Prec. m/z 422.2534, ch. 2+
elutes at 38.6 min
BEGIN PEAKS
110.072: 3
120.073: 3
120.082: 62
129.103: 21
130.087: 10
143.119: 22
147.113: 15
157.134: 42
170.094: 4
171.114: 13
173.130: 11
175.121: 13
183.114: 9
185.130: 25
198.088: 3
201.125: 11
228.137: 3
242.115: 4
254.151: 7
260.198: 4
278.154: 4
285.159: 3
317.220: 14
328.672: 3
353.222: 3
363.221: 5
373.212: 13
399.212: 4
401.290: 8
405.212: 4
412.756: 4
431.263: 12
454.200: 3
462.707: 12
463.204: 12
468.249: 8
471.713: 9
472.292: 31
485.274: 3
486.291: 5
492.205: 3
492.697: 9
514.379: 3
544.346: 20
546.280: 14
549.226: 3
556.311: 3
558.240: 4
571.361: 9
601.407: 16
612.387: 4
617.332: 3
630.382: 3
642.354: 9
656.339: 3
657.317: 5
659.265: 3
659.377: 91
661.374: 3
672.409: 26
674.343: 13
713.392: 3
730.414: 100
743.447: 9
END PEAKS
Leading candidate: IAN(deam)LNGLK (firm, 98%)
Modified residues: deamidation on N3
Chemical formula: C37H66N10O12
Monoisotopic mass: 842.4862 Da
Backbone bonds with an ion: 7 of 7
Source protein: Dynein axonemal light chain 1 (DNAL1, Q4LDG9)
Residues: 63-70
Precursor neutral mass: 842.492 Da
Identified fragments: 147.11 is y1 | 260.20 is y2 | 317.22 is y3 | 431.26 is y4 | 544.35 is y5 | 659.38 is y6 | 730.41 is y7 | 185.13 is b2 | 129.10 is y1-H2O | 130.09 is y1-NH3 | 642.35 is y6-NH3 | 713.39 is y7-NH3 | 157.13 is a2 | 143.12 is int GL-CO | 171.11 is int GL | 228.14 is int LN | 285.16 is int LNG

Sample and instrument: Material from Homo sapiens was analysed. Proteolytic enzyme: trypsin. Peptides were fragmented with HCD.